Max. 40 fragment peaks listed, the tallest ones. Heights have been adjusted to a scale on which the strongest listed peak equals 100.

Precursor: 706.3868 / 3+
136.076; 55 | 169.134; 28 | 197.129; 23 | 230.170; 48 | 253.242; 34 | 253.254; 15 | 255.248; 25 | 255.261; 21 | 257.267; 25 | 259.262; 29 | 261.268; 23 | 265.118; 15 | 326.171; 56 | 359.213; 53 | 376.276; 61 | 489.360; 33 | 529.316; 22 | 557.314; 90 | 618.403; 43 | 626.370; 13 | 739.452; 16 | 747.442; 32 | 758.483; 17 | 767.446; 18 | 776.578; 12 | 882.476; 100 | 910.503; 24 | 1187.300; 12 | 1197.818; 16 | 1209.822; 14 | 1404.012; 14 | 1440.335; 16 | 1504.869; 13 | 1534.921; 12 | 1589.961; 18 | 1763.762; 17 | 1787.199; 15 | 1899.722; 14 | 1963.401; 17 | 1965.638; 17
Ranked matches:
  (tmt)-EPTPIDPVEYEELK(tmt) (confidence 99%)
Elemental formula: C91[13C]8H155N17[15N]2O31 | Calculated monoisotopic mass: 2116.1345 Da | Error: +1.9 ppm | Intensity explained: 62% | Measured neutral mass: 2116.139 Da | Order taken from the database: P2-T3, P4-I5, P7-E9
Explained peaks: Imm-Y (136.08); int. PV-CO (169.13); int. PV (197.13); cleaved tag (230.17); int. PID (326.17); b1 (359.21); y1 (376.28); y2 (489.36); a3 (529.32); b3 (557.31); y3 (618.40); a5 (739.45); y4 (747.44); b5 (767.45); b6 (882.48); y5 (910.50)

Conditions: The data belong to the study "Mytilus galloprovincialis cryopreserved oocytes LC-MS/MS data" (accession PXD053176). Sample source (organism): Mytilus galloprovincialis. The peptides come from proteins digested with trypsin. The mass spectrometer used for acquisition was LTQ Orbitrap Elite.